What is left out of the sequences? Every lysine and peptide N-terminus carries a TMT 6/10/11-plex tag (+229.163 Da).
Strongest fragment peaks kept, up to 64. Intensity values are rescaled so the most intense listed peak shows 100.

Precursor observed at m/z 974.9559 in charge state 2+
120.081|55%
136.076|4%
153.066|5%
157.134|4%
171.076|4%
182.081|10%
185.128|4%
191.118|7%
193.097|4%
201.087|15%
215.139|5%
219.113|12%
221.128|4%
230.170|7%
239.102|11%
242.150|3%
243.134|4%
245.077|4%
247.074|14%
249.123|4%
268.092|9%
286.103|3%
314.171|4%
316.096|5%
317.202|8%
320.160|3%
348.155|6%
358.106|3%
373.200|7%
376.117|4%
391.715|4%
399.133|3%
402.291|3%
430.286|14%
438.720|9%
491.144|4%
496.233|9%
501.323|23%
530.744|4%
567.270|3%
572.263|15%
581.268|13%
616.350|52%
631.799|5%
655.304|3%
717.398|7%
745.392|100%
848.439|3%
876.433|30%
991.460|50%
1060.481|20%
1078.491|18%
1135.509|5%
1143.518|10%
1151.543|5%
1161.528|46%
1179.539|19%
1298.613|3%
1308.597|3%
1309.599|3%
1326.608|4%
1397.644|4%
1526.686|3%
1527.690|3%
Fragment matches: 182.081 -> y1, 239.102 -> y2, 317.202 -> b1, 430.286 -> b2, 501.323 -> b3, 616.350 -> b4, 745.392 -> b5, 876.433 -> b6, 991.460 -> b7, 1078.491 -> b8, 1179.539 -> b9, 1326.608 -> b10, 1397.644 -> b11, 1526.686 -> b12, 1060.481 -> b8-H2O, 1161.528 -> b9-H2O, 1308.597 -> b10-H2O, 402.291 -> a2, 717.398 -> a5, 848.439 -> a6, 1151.543 -> a9, 1298.613 -> a10, 157.134 -> internal LA-CO, 185.128 -> internal LA, 191.118 -> internal FA-CO, 201.087 -> internal AE, 215.139 -> internal EL-CO, 219.113 -> internal FA, 221.128 -> internal TF-CO, 242.150 -> internal LAG, 243.134 -> internal EL, 245.077 -> internal DE, 247.074 -> internal MD, 249.123 -> internal TF, 314.171 -> internal AEL, 320.160 -> internal TFA, 348.155 -> internal FAE, 358.106 -> internal DEM-H2O, 376.117 -> internal DEM, 491.144 -> internal DEMD, 120.081 -> immonium F, 136.076 -> immonium Y, 230.170 -> whole tag, 1309.599 -> b10-H2O 13C, 1527.690 -> b12 13C
Peptide: SLADEMDSTFAELAGY (0.99)
Mods: only the fixed ones
Formula: C82[13C]4H130N17[15N]O31S
Calculated monoisotopic mass: 1947.8975 Da
Precursor mass error: -0.1 ppm
Explained intensity: 84%
Source protein: Isoform Embryonic of Tropomyosin-2 (Tm2, P09491-2)
Residues: 269-284
Taxon: Drosophila melanogaster
Order not shown by the fragments: L13-A14

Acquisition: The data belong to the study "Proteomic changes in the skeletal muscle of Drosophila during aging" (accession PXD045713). The biological source of the sample is Drosophila melanogaster. Experimental condition: run type: fraction series; strain: w1118; material: thorax (skeletal muscle), male; mixed conditions: age 1 week and 8 weeks; fraction: 10. Enzymatic digestion was performed using trypsin. The instrument was Orbitrap Fusion, and the fragmentation method was HCD.